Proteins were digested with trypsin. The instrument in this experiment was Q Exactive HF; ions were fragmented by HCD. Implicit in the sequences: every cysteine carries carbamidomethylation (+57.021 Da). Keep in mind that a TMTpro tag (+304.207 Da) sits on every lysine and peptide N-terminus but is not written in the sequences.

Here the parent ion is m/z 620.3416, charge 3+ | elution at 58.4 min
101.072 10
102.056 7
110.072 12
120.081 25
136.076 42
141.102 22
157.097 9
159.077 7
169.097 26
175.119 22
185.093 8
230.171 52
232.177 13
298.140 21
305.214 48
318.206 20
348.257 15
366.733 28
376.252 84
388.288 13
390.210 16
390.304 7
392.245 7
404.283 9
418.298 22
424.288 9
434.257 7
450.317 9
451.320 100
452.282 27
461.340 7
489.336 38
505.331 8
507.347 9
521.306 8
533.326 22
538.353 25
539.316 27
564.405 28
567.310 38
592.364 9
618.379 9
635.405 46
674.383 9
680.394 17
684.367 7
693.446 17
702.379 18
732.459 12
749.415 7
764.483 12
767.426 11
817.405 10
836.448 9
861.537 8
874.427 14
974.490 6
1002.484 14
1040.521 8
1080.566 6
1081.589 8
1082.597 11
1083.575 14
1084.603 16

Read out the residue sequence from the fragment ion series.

Precursor (3+) at m/z 620.3416: neutral mass 1858.003 Da.

The y series is read from the C-terminus and starts from water plus a proton (19.018):
y1 451.320: +432.302 = K(+304.21)
y2 538.353: +87.033 = S
y3 635.405: +97.052 = P
y4 732.459: +97.054 = P
Last y -> MH+ (whole peptide): 1126.55 = an unread stretch

From the N-terminus, the b series, with one proton (1.007) as its origin:
b1 452.282: +451.275 = F with the terminal +304.21
b2 567.310: +115.028 = D
b3 680.394: +113.084 = L/I
b4 767.426: +87.032 = S
b? 1040.521: +273.095 = perhaps C(+57.02) + L/I, or S + W (order unknown)

b 1040.521 plus y 732.459 differs from the neutral mass plus two protons by 87.04 = S

These singly charged ions give only part of the sequence: FDLS[gap 273.095]SPPSK. Each L may be isoleucine.

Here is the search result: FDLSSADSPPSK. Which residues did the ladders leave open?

Gap 273.095 -> SAD (273.096)
Its calculated mass is 1857.997 Da, and the precursor gives 1858.003.

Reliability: confident
Explained peaks:
  120.081 Imm-F
  305.214 cleaved tag
  318.206 y3++
  366.733 y4++
  424.288 a1
  451.320 y1
  452.282 b1
  538.353 y2
  539.316 a2
  567.310 b2
  618.379 y3-NH3
  635.405 y3
  680.394 b3
  732.459 y4
  749.415 b4-H2O
  767.426 b4
  836.448 b5-H2O
  1040.521 b7